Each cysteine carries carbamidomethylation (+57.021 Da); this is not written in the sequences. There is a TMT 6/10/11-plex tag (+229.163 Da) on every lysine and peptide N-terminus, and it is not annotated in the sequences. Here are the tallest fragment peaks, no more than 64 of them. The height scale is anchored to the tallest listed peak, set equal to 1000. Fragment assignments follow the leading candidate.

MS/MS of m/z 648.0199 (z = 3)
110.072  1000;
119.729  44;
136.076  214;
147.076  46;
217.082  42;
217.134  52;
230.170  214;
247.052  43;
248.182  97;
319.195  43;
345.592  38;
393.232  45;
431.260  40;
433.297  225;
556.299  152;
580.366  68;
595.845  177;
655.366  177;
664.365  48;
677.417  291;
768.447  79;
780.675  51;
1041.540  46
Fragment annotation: 433.30 y2, 580.37 y3, 677.42 y4, 393.23 b1, 556.30 b2, 655.37 b3, 768.45 b4, 1041.54 b7, 217.08 internal-SE, 110.07 Imm-H, 136.08 Imm-Y, 230.17 cleaved tag
First choice: YYVISEGSHPFGK (very strong, 99%)
Calculated monoisotopic mass: 1941.0402 Da
Explained intensity: 79%
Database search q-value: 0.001
From protein: Serine/threonine-protein kinase/endoribonuclease IRE1 (ERN1, O75460)
Specificity: one end was not made by the enzyme

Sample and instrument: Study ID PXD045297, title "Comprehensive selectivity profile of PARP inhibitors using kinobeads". The biological source of the sample is Homo sapiens. Lysate mix (HEK293, K-562, placenta, HepG2) incubated with kinobeads and inhibitor dose series (30 uM start, 5-fold dilution); TMT labelled, no offline fractionation, Orbitrap LC-MS/MS. Recorded for this sample: material: lysate mix of HEK293, K-562, HepG2 cells and placenta; method: kinobeads pull-down, TMT labelled. Proteins were proteolysed with trypsin.